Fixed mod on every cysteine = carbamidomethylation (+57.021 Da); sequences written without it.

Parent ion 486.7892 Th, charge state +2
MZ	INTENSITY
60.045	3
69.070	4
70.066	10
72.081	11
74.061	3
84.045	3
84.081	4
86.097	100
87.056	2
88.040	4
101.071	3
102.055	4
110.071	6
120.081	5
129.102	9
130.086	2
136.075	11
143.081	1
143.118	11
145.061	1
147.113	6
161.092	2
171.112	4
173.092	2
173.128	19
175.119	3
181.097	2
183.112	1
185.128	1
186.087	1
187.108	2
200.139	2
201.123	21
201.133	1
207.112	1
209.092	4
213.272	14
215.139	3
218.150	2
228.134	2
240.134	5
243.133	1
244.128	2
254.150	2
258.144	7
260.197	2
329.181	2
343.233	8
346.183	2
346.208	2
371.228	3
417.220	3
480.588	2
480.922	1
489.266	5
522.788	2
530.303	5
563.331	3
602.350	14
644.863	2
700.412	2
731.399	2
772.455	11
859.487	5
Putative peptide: ISGIIE[+14.0157]QAK
Match confidence: 0.90
Not ruled out: nothing close
Mods: methylation on E6
Molecular formula: C43H77N11O14
Mass error: -1.3 ppm
Backbone bonds with an ion: 8 of 8
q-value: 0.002
Species: Cryptococcus neoformans
Measured neutral mass: 971.564 Da
Order taken from the database: none
Identified fragments: {"60.045": "imm(S)", "84.045": "imm(Q-NH3)", "84.081": "imm(K-NH3)", "86.097": "imm(L/I)", "101.071": "imm(Q)", "129.102": "y1-H2O+", "130.086": "y1-NH3+", "143.118": "int GI-CO", "145.061": "int SG", "147.113": "y1+", "171.112": "int GI", "173.128": "a2+", "183.112": "b2-H2O+", "200.139": "y2-H2O+", "201.123": "b2+", "218.150": "y2+", "240.134": "b3-H2O+", "258.144": "b3+", "329.181": "y3-NH3+", "343.233": "a4+", "346.208": "y3+", "371.228": "b4+", "489.266": "y4+", "602.350": "y5+", "772.455": "y7+", "859.487": "y8+"}

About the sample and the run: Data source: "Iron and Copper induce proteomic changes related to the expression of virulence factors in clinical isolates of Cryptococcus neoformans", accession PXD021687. Species of origin: Cryptococcus neoformans VNI. The proteins underwent trypsin digestion. The mass spectrometer was Q Exactive HF.